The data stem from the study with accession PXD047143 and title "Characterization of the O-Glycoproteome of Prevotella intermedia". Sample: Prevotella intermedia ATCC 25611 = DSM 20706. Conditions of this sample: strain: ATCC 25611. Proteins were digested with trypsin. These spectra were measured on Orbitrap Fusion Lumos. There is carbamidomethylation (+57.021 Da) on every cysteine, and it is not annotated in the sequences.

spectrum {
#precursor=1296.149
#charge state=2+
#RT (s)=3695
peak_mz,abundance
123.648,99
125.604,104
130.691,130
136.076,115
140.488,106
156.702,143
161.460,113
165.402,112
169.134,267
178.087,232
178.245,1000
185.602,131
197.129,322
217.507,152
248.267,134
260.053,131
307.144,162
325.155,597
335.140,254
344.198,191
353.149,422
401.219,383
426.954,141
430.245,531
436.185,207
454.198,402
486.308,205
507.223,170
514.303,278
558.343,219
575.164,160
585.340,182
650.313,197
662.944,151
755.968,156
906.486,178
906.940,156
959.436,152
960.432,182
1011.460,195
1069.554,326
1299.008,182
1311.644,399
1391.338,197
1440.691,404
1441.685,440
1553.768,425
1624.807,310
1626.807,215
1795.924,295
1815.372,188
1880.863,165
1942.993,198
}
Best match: [Acetyl]-YFTPVFGLAIEGNAYFSNKPWK
ID confidence: 85%
Not ruled out: none of these [15%]
PTMs: acetylation on the N-terminus
Intensity explained: 56%
Cleavages seen: 11 of 21
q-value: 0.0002
Precursor neutral mass: 2590.283 Da
Interpreted peaks: y_3 = 430.245, y_4 = 558.343, y_7 = 906.486, y_8 = 1069.554, y_11 = 1311.644, y_12 = 1440.691, y_13 = 1553.768, y_14 = 1624.807, b_2 = 353.149, b_3 = 454.198, b_5 = 650.313, b_2-H2O = 335.140, b_3-H2O = 436.185, a_1 = 178.087, a_2 = 325.155, int(PV-CO) = 169.134, int(PV) = 197.129, int(PVF) = 344.198, int(PVFG) = 401.219, int(PVFGL) = 514.303, int(PVFGLA) = 585.340, Y immonium = 136.076, y_12+i = 1441.685